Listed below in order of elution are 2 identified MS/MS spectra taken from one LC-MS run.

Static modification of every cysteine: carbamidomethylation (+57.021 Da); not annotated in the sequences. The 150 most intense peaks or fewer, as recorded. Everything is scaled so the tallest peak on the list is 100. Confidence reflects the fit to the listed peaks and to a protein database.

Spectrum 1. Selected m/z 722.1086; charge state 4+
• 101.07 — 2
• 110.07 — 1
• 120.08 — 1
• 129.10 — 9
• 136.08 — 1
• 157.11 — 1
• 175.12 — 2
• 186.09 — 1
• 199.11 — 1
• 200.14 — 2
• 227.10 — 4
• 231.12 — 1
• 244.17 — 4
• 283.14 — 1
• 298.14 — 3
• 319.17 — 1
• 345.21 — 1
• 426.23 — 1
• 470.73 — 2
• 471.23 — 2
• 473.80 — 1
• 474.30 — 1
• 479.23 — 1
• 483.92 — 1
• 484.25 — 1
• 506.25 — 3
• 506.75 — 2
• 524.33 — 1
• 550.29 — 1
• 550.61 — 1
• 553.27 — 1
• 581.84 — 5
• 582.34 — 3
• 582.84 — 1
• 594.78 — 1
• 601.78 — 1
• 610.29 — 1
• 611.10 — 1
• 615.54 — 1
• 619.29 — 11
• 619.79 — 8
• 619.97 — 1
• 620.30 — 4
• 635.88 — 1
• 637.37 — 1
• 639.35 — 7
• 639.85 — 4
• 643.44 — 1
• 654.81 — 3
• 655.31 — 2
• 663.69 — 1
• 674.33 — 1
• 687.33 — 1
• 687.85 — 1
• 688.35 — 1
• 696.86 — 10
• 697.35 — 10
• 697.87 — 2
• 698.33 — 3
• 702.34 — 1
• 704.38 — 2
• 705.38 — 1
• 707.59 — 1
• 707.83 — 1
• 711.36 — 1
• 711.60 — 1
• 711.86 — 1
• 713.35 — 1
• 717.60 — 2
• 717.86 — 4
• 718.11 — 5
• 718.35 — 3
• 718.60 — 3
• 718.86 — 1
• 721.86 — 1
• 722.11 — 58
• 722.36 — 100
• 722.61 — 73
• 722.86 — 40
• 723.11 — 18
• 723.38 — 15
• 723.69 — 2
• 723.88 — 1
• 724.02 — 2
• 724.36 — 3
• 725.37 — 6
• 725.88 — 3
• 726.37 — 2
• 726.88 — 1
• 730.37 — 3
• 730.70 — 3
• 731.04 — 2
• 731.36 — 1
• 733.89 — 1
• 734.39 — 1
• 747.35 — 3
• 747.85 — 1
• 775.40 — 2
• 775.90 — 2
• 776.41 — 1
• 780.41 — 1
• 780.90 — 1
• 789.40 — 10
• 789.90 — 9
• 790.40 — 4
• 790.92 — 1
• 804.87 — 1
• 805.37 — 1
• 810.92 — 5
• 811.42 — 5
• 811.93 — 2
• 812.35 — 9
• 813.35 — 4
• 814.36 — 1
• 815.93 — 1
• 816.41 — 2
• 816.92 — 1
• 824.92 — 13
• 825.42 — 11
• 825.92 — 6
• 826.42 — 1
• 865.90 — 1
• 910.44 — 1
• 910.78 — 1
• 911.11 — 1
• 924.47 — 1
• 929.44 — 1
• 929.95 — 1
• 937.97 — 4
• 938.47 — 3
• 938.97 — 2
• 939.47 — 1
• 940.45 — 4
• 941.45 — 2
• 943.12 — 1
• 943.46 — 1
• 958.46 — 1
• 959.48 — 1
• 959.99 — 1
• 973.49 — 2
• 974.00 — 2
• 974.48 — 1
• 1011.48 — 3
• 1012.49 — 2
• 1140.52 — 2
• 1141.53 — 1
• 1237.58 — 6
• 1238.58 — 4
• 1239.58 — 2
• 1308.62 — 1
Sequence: RPLRPQVVTDDDGQAPEAKDGSSFSGR (very high, 99%)
Modified residues: none | Order not fixed by the main ion series: P2-V8, G21-S22, S23-F24, S25-G26
Fragment assignments:
| m/z | ion |
|---|---|
| 101.07 | imm(Q) |
| 120.08 | imm(F) |
| 157.11 | y1-H2O |
| 175.12 | y1 |
| 186.09 | internal GQ |
| 199.11 | internal PE-CO |
| 200.14 | internal AK |
| 227.10 | internal PE |
| 298.14 | internal APE |
| 319.17 | y3 |
| 426.23 | internal PEAK |
| 470.73 | y9++ |
| 471.23 | y9++ 13C |
| 473.80 | b8++ |
| 474.30 | b8++ 13C |
| 483.92 | b13+++ |
| 484.25 | b13+++ 13C |
| 506.25 | y10++ |
| 506.75 | y10++ 13C |
| 524.33 | b9++ |
| 550.29 | b15+++ |
| 553.27 | y5 |
| 581.84 | b10++ |
| 582.34 | b10++ 13C |
| 582.84 | b10++ 13C2 |
| 610.29 | y12-H2O++ |
| 619.29 | y12++ |
| 619.79 | y12++ 13C |
| 620.30 | y12++ 13C2 |
| 639.35 | b11++ |
| 639.85 | b11++ 13C |
| 654.81 | y13++ |
| 655.31 | y13++ 13C |
| 687.85 | b12-H2O++ |
| 688.35 | b12-NH3++ |
| 696.86 | b12++ |
| 717.86 | precursor-NH3++++ |
| 718.11 | precursor-NH3++++ 13C |
| 718.35 | precursor-NH3++++ 13C2 |
| 718.60 | precursor-NH3++++ 13C3 |
| 722.11 | precursor++++ |
| 722.36 | precursor++++ 13C |
| 722.61 | precursor++++ 13C2 |
| 722.86 | precursor++++ 13C3 |
| 725.37 | b13++ |
| 725.88 | b13++ 13C |
| 726.37 | b13++ 13C2 |
| 726.88 | b13++ 13C3 |
| 730.37 | b20+++ |
| 730.70 | b20+++ 13C |
| 731.04 | b20+++ 13C2 |
| 747.35 | y15++ |
| 747.85 | y15++ 13C |
| 780.90 | b14-NH3++ |
| 789.40 | b14++ |
| 789.90 | b14++ 13C |
| 790.40 | b14++ 13C2 |
| 804.87 | y16++ |
| 805.37 | y16++ 13C |
| 812.35 | y8 |
| 813.35 | y8 13C |
| 814.36 | y8 13C2 |
| 816.41 | b15-NH3++ |
| 816.92 | b15-NH3++ 13C |
| 824.92 | b15++ |
| 825.42 | b15++ 13C |
| 825.92 | b15++ 13C2 |
| 826.42 | b15++ 13C3 |
| 910.44 | y26+++ |
| 910.78 | y26+++ 13C |
| 911.11 | y26+++ 13C2 |
| 937.97 | b17++ |
| 938.47 | b17++ 13C |
| 938.97 | b17++ 13C2 |
| 939.47 | b17++ 13C3 |
| 940.45 | y9 |
| 941.45 | y9 13C |
| 973.49 | b18++ |
| 1011.48 | y10 |
| 1012.49 | y10 13C |
| 1140.52 | y11 |
| 1141.53 | y11 13C |
| 1237.58 | y12 |
| 1238.58 | y12 13C |
| 1239.58 | y12 13C2 |
| 1308.62 | y13 |

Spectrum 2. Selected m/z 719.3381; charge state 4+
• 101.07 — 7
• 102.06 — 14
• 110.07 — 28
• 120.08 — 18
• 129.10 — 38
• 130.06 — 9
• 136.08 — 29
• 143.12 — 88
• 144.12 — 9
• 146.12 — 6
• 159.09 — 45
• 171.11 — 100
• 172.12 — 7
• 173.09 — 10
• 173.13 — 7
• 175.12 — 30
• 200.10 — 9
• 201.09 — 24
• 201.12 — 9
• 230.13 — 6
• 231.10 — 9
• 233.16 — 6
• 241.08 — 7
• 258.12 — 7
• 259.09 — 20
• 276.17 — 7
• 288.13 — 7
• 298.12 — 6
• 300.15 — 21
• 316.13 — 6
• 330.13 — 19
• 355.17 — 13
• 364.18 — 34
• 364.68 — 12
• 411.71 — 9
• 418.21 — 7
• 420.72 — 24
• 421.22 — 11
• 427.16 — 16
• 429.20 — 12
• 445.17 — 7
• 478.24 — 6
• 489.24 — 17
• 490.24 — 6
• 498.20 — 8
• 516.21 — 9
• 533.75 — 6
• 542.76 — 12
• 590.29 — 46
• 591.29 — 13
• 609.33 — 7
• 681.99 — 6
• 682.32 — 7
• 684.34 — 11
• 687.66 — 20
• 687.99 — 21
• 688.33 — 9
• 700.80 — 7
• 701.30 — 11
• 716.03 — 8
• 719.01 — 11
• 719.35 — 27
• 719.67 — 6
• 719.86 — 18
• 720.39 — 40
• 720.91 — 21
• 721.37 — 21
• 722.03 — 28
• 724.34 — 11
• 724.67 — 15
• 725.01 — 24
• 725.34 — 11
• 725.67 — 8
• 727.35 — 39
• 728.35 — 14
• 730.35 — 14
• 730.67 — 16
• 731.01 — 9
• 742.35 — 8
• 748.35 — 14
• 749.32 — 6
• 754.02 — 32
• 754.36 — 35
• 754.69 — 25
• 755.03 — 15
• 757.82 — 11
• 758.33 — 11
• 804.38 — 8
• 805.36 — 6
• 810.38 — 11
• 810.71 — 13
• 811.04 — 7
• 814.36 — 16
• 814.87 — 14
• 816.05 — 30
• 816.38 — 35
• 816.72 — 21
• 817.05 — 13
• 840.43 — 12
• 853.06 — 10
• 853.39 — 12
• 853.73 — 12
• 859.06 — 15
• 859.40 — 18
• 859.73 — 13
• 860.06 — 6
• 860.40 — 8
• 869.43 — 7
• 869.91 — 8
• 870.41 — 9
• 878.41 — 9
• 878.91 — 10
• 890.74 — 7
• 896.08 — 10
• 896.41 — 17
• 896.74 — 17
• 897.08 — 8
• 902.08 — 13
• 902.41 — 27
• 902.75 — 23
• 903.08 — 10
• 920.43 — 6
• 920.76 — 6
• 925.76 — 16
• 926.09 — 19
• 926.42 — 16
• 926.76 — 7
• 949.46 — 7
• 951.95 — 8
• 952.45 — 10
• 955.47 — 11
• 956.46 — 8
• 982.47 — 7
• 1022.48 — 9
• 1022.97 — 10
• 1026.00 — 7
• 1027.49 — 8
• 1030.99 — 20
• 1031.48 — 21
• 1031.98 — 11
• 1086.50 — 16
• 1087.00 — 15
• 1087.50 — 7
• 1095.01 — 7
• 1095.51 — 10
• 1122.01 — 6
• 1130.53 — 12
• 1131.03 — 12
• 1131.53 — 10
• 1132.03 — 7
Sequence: VAEEWAQGTFKLNSNDEDIHTANER (very high, 99%)
Modified residues: none | Order not fixed by the main ion series: G8-T9, K11-L12, S14-D16, N23-E24
Fragment assignments:
| m/z | ion |
|---|---|
| 101.07 | imm(Q) |
| 102.06 | imm(E) |
| 110.07 | imm(H) |
| 120.08 | imm(F) |
| 143.12 | a2 |
| 144.12 | a2 13C |
| 159.09 | imm(W) |
| 171.11 | b2 |
| 172.12 | b2 13C |
| 173.09 | internal TA |
| 175.12 | y1 |
| 200.10 | internal AQ |
| 201.09 | internal AE |
| 230.13 | internal WA-CO |
| 231.10 | internal EE-CO |
| 241.08 | internal EE-H2O |
| 258.12 | internal WA |
| 259.09 | internal EE |
| 276.17 | internal FK |
| 288.13 | internal EW-CO |
| 298.12 | internal EW-H2O |
| 300.15 | b3 |
| 316.13 | internal EW |
| 330.13 | internal AEE |
| 355.17 | y6-H2O++ |
| 364.18 | y6++ |
| 364.68 | y6++ 13C |
| 411.71 | y7-H2O++ |
| 418.21 | y3 |
| 420.72 | y7++ |
| 421.22 | y7++ 13C |
| 427.16 | internal EEW-H2O |
| 429.20 | b4 |
| 445.17 | internal EEW |
| 478.24 | y8++ |
| 489.24 | y4 |
| 490.24 | y4 13C |
| 516.21 | internal AEEW |
| 533.75 | y9-H2O++ |
| 542.76 | y9++ |
| 590.29 | y5 |
| 591.29 | y5 13C |
| 687.66 | y18+++ |
| 687.99 | y18+++ 13C |
| 688.33 | y18+++ 13C2 |
| 700.80 | y12++ |
| 701.30 | y12++ 13C |
| 727.35 | y6 |
| 728.35 | y6 13C |
| 730.35 | y19+++ |
| 754.02 | y20+++ |
| 754.36 | y20+++ 13C |
| 754.69 | y20+++ 13C2 |
| 755.03 | y20+++ 13C3 |
| 757.82 | y13++ |
| 758.33 | y13++ 13C |
| 805.36 | y14-H2O++ |
| 814.36 | b7 |
| 816.05 | y21+++ |
| 816.38 | y21+++ 13C |
| 816.72 | y21+++ 13C2 |
| 817.05 | y21+++ 13C3 |
| 840.43 | y7 |
| 859.06 | y22+++ |
| 859.40 | y22+++ 13C |
| 859.73 | y22+++ 13C2 |
| 860.06 | y22+++ 13C3 |
| 869.91 | y15-NH3++ |
| 870.41 | y15-NH3++ 13C |
| 878.41 | y15++ |
| 878.91 | y15++ 13C |
| 902.08 | y23+++ |
| 902.41 | y23+++ 13C |
| 902.75 | y23+++ 13C2 |
| 903.08 | y23+++ 13C3 |
| 925.76 | y24+++ |
| 926.09 | y24+++ 13C |
| 926.42 | y24+++ 13C2 |
| 926.76 | y24+++ 13C3 |
| 951.95 | y16++ |
| 952.45 | y16++ 13C |
| 1022.48 | y18-NH3++ |
| 1022.97 | y18-NH3++ 13C |
| 1030.99 | y18++ |
| 1031.48 | y18++ 13C |
| 1031.98 | y18++ 13C2 |
| 1086.50 | y19-NH3++ |
| 1087.00 | y19-NH3++ 13C |
| 1087.50 | y19-NH3++ 13C2 |
| 1095.01 | y19++ |
| 1095.51 | y19++ 13C |
| 1122.01 | y20-NH3++ |
| 1130.53 | y20++ |
| 1131.03 | y20++ 13C |
| 1131.53 | y20++ 13C2 |
| 1132.03 | y20++ 13C3 |

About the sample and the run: Biological source: Homo sapiens. Digestion enzyme: trypsin. The technique used to fragment the peptides was HCD.